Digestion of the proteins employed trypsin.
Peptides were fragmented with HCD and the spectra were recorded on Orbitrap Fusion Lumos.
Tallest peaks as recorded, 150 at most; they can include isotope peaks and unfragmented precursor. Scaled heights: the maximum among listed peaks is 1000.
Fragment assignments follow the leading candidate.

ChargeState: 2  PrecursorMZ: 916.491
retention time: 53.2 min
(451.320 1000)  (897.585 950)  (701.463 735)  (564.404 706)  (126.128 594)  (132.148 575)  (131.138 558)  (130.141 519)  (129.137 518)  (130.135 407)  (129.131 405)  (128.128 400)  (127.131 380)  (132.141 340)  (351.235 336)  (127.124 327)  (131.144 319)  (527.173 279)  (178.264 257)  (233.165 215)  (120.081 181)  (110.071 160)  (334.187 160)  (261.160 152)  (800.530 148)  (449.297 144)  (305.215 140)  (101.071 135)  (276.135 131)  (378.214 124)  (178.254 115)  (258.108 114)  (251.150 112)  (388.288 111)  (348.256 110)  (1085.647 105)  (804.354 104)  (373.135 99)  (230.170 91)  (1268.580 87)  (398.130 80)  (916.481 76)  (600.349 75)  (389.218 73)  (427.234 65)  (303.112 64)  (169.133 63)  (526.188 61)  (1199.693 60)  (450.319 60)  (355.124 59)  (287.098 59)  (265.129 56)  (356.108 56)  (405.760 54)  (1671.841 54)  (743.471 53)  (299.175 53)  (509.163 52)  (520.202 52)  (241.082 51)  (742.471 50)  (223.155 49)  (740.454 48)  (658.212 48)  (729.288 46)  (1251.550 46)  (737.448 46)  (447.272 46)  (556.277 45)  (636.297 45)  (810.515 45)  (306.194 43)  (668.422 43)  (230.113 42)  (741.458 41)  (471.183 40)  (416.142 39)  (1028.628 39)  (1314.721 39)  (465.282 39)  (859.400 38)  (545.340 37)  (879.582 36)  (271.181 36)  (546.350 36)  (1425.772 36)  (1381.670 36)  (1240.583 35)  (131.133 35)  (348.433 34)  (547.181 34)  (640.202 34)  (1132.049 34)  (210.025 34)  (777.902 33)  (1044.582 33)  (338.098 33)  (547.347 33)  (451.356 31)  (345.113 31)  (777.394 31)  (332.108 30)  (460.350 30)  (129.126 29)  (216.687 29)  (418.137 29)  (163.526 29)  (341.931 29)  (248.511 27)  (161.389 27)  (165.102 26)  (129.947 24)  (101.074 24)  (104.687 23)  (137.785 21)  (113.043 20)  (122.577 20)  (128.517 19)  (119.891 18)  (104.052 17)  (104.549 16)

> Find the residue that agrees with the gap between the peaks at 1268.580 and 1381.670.
A difference of 113.090 is observed; it matches leucine or isoleucine (L/I), residue mass 113.084.

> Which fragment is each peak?
451.320  y1
564.404  y2
701.463  y3
800.530  y4
897.585  y5
1028.628  y6
1085.647  y7
1199.693  y8
600.349  y8^2
1314.721  y9
261.160  b2
389.218  b3
804.354  b7
1268.580  b11
1381.670  b12
777.902  y11-NH3^2
1251.550  b11-NH3
233.165  a2
1240.583  a11
223.155  int(HL-CO)
230.113  int(QE-CO)
251.150  int(HL)
258.108  int(QE)
276.135  int(FQ)
287.098  int(DNG)
303.112  int(NGM)
334.187  int(PVH)
355.124  int(QED-H2O)
373.135  int(QED)
416.142  int(EDNG)
418.137  int(DNGM)
447.272  int(PVHL)
520.202  int(FQED)
101.071  imm Q
104.052  imm M
110.071  imm H
120.081  imm F
305.215  intact tag
126.128  reporter ion
127.124  reporter ion
127.131  reporter ion
128.128  reporter ion
129.126  reporter ion
129.131  reporter ion
129.137  reporter ion
130.135  reporter ion
130.141  reporter ion
131.133  reporter ion
131.138  reporter ion
131.144  reporter ion
132.141  reporter ion
132.148  reporter ion

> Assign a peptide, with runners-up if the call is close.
{"LFQEDNGMPVHLK[+304.2071]": "99%"}

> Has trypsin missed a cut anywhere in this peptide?
No missed cleavages.

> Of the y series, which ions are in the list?
y1, y2, y3, y4, y5, y6, y7, y8 and y9.